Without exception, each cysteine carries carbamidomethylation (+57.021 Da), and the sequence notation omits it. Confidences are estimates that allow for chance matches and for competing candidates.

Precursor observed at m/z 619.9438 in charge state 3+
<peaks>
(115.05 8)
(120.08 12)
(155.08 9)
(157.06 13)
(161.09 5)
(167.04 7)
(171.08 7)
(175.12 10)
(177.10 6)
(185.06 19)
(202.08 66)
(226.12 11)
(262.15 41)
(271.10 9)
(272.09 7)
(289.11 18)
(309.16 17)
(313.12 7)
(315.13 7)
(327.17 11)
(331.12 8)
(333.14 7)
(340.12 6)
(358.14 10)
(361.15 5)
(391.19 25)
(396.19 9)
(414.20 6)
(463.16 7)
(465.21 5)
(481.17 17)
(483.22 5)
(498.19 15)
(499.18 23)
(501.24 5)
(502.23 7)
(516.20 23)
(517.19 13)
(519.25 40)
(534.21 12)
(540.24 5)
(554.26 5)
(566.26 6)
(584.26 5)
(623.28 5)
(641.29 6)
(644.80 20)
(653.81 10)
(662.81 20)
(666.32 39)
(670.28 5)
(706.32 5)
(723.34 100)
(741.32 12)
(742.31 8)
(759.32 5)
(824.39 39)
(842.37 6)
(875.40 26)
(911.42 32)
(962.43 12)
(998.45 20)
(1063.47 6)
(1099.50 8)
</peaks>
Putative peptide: SNSSGTPGATSSTGFQESR, 99%
Precursor error: -2.2 ppm; Share of listed intensity explained: 69%; Backbone bonds with an ion: 13 of 18; Source protein: Transferrin receptor protein 2 (TFR2, Q9UP52); Residues: 753-771; Organism: Homo sapiens; Order taken from the database: S1-N2, S4-T6, P7-A9
Ions assigned: imm. F (120.08), internal PG (155.08), y1+ (175.12), b2-NH3+ (185.06), b2+ (202.08), internal PGA (226.12), y2+ (262.15), b3-H2O+ (271.10), b3-NH3+ (272.09), b3+ (289.11), internal TPGA (327.17), internal SSGT (333.14), b4-H2O+ (358.14), y3+ (391.19), internal PGATS (414.20), y4-H2O+ (501.24), y4-NH3+ (502.23), b6-H2O+ (516.20), y4+ (519.25), b6+ (534.21), y13-H2O++ (653.81), y13++ (662.81), y5+ (666.32), b8-H2O+ (670.28), y6-NH3+ (706.32), y6+ (723.34), b9-H2O+ (741.32), b9+ (759.32), y7+ (824.39), b10-H2O+ (842.37), y8+ (911.42), y9+ (998.45), y10+ (1099.50)

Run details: The origin of the sample is Homo sapiens. The sample was digested using trypsin. Fragmentation was carried out by HCD.